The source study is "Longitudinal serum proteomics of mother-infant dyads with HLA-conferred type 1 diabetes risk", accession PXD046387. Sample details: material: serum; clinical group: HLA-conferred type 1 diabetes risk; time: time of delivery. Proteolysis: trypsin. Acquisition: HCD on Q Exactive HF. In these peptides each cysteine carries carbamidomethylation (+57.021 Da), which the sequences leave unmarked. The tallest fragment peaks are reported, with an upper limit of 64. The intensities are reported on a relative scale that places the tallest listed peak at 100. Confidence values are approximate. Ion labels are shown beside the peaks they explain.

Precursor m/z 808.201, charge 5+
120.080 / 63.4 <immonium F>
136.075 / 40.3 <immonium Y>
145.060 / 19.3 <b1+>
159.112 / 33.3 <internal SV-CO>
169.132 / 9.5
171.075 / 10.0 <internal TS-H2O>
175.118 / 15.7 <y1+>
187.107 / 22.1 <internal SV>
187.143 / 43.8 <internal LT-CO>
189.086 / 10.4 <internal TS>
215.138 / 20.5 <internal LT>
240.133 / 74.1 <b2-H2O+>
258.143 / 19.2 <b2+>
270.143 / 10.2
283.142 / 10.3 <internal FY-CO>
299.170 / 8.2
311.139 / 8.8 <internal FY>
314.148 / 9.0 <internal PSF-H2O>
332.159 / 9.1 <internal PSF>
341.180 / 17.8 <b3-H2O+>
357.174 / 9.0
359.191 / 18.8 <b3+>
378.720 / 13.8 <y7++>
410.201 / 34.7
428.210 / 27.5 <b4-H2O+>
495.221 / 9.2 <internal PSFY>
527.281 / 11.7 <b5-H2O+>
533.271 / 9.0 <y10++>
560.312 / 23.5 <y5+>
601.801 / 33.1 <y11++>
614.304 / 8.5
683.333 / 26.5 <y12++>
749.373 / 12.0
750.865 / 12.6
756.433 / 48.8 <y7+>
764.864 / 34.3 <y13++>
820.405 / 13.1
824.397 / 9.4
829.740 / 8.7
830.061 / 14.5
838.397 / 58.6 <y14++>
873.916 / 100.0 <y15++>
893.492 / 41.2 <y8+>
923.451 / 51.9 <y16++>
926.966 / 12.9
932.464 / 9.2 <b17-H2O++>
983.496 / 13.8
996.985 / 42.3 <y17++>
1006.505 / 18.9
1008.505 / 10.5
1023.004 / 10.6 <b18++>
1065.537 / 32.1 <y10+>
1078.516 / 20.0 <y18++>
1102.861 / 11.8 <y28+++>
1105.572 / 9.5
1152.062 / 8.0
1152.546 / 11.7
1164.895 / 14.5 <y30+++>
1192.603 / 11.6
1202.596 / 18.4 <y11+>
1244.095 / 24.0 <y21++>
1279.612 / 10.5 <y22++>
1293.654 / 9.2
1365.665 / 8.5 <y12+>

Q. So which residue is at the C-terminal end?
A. Arginine (R).

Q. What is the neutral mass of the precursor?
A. (m/z − 1.00728) × 5 = 4035.969 Da.

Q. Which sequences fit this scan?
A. [Carbamyl]-TLTSVSVFVDHHLAPSFYFVAFYYHGDHPVANSLR [90%]

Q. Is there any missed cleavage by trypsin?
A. Zero.

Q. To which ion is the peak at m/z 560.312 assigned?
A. The peak at m/z 560.312 comes from y5+, that is, the last 5 residues (ANSLR), charge 1+.